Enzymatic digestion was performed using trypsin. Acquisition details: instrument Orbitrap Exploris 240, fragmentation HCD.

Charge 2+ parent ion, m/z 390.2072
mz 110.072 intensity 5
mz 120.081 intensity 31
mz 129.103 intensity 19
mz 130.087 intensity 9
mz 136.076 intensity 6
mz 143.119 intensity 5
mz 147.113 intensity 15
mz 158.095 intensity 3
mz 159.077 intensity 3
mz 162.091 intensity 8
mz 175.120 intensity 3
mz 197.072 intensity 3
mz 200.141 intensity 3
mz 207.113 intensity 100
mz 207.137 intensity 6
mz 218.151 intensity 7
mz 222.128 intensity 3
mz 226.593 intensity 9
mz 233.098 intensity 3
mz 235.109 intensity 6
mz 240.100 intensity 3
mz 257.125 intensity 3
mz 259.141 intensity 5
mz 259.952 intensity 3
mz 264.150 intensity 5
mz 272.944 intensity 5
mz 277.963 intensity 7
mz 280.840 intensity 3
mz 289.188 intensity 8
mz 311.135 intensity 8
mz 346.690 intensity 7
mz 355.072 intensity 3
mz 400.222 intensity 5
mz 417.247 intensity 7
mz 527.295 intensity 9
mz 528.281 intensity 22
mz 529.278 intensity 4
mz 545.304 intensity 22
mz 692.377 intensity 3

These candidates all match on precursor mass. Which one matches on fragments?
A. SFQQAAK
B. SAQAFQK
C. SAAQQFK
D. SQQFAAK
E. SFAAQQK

Option A.

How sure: 99%
Peaks accounted for:
- immonium F, 120.08
- y1-H2O, 129.10
- y1-NH3, 130.09
- y1, 147.11
- y2-H2O, 200.14
- a2, 207.11
- y2, 218.15
- b2, 235.11
- internal-QQ, 257.13
- y3, 289.19
- y6^2+, 346.69
- y4-NH3, 400.22
- y4, 417.25
- y5-NH3, 528.28
- y5, 545.30
- y6, 692.38